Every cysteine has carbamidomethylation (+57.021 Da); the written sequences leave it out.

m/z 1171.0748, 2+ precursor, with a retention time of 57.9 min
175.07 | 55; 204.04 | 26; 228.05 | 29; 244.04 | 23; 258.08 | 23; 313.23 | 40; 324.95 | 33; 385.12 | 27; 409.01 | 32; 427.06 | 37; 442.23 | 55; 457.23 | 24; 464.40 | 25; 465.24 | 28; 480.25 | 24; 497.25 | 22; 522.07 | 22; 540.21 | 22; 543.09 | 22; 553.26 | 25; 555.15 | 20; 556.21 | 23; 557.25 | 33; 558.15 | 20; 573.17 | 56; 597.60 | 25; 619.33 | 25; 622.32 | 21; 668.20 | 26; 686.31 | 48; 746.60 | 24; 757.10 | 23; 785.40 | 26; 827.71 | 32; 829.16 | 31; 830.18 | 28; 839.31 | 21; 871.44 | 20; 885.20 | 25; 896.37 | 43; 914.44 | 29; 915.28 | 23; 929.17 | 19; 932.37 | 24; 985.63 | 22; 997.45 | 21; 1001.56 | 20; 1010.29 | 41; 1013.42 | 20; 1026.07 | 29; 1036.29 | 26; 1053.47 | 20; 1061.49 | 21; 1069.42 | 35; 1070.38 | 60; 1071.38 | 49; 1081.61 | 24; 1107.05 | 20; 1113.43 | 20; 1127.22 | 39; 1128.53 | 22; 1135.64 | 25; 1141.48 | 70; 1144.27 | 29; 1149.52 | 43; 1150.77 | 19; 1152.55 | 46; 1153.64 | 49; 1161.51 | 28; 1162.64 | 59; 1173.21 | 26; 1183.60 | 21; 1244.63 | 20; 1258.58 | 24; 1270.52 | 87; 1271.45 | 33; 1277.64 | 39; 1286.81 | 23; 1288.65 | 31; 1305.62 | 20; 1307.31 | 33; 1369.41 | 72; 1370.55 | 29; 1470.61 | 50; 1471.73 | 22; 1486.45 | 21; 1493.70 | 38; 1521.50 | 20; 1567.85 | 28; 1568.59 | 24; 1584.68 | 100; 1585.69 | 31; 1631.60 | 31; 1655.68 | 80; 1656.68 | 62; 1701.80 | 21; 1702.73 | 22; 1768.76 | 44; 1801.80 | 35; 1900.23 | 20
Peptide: ALQEMLANTVEAGVESSQGGGHR
Confidence: 0.90
Theoretical neutral mass: 2340.1128 Da
Precursor error: +9.5 ppm
Bonds covered: 15 of 22
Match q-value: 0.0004
Protein match: Ryanodine receptor 1 (RYR1, P21817)
Protein positions: 76-98
Observed mass: 2340.135 Da
Order not shown by the fragments: L2-Q3, S16-H22
What each peak is:
y1: 175.07
y8: 785.40
y9: 914.44
y10: 1013.42
y11: 1070.38
y12: 1141.48
y13: 1270.52
y14: 1369.41
y15: 1470.61
y16: 1584.68
y17: 1655.68
y18: 1768.76
y22²⁺: 1135.64
b3: 313.23
b4: 442.23
b5: 573.17
b6: 686.31
b8: 871.44
y5-H2O: 465.24
y9-H2O: 896.37
b5-H2O: 555.15
b5-NH3: 556.21
b6-H2O: 668.20
b10-H2O: 1053.47
b11-NH3: 1183.60
y11 isotope: 1071.38
y13 isotope: 1271.45
y14 isotope: 1370.55
y15 isotope: 1471.73
y16 isotope: 1585.69
y17 isotope: 1656.68

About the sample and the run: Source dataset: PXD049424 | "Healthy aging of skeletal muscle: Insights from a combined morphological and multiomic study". The sample was taken from Homo sapiens. Sample details: material: skeletal muscle biopsy; clinical group: healthy (no neuromuscular disorder); extract: whole tissue protein lysate, tryptic digest. Peptides were produced with trypsin as the protease. The measurements used Orbitrap Fusion Lumos as the mass spectrometer and HCD for fragmentation. Fragment tolerance: 0.5 m/z.